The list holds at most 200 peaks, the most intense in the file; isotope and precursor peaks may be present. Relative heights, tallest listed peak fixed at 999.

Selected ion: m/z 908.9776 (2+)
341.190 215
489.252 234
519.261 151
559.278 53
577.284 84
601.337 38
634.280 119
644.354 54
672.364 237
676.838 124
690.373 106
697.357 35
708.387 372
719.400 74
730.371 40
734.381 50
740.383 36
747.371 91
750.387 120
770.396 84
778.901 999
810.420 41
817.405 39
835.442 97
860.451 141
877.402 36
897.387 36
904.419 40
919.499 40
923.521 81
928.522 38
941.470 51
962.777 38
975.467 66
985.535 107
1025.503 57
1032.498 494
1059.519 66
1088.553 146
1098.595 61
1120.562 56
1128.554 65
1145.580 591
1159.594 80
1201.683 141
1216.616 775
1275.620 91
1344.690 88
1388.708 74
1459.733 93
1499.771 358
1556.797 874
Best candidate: FLPDKAID(+57.02)LIDEAGSR
Confidence: leaning, 75%
Competing matches: none found
Measured neutral mass: 1815.941 Da
Peaks accounted for:
m/z 519.261: y5
m/z 601.337: b5
m/z 634.280: y6
m/z 672.364: b6
m/z 697.357: internal PDKAID(+57.02)
m/z 730.371: y13++
m/z 747.371: y7
m/z 770.396: y14-NH3++
m/z 778.901: y14++
m/z 835.442: y15++
m/z 860.451: y8
m/z 1032.498: y9
m/z 1128.554: y10-NH3
m/z 1145.580: y10
m/z 1216.616: y11
m/z 1459.733: y13
m/z 1556.797: y14

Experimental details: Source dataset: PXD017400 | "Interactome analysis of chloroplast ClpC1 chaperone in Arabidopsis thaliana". Sample: Arabidopsis thaliana. Protein cleavage by trypsin. MS instrument: Q Exactive.